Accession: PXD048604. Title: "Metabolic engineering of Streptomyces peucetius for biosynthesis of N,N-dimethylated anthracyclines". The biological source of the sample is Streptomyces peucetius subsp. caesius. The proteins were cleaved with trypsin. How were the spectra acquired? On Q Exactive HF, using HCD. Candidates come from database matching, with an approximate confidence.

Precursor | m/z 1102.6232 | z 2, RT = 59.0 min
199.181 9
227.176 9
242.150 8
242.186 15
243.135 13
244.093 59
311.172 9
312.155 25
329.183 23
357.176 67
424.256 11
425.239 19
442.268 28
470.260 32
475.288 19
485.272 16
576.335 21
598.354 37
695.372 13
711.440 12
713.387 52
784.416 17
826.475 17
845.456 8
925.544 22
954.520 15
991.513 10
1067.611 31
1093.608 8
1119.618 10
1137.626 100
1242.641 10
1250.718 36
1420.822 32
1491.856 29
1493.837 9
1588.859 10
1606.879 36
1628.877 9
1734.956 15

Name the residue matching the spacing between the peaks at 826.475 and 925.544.
Spacing 99.069 -> valine (V), residue mass 99.068.

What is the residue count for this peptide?
Length: 21 residues.

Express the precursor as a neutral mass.
2203.232 Da, obtained as 2 × (m/z − 1.00728).

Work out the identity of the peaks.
{"475.288": "y4", "576.335": "y5", "826.475": "y7", "925.544": "y8", "1137.626": "y10", "1250.718": "y11", "1420.822": "y13", "1606.879": "y15", "1734.956": "y16", "244.093": "b3", "357.176": "b4", "470.260": "b5", "598.354": "b6", "713.387": "b7", "784.416": "b8", "954.520": "b10", "1067.611": "b11", "1491.856": "b15", "1119.618": "y10-18", "1588.859": "y15-18", "695.372": "b7-18", "329.183": "a4", "442.268": "a5", "1093.608": "precursor-18(2+)", "199.181": "internal-LL-28", "227.176": "internal-LL", "242.150": "internal-LQ", "242.186": "internal-LK", "243.135": "internal-EL", "312.155": "internal-PDV", "425.239": "internal-LPDV"}

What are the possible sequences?
GGELLKDAGLLPDVLHTSLQK
Probability: 0.99

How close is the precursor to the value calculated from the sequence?
The theoretical value, m/z 1102.6179, yields a relative error of +4.8 ppm.

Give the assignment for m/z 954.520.
That peak, m/z 954.520, is b10: the first 10 residues (GGELLKDAGL), charge 1+.

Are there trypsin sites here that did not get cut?
Yes; the enzyme missed 1, after K6.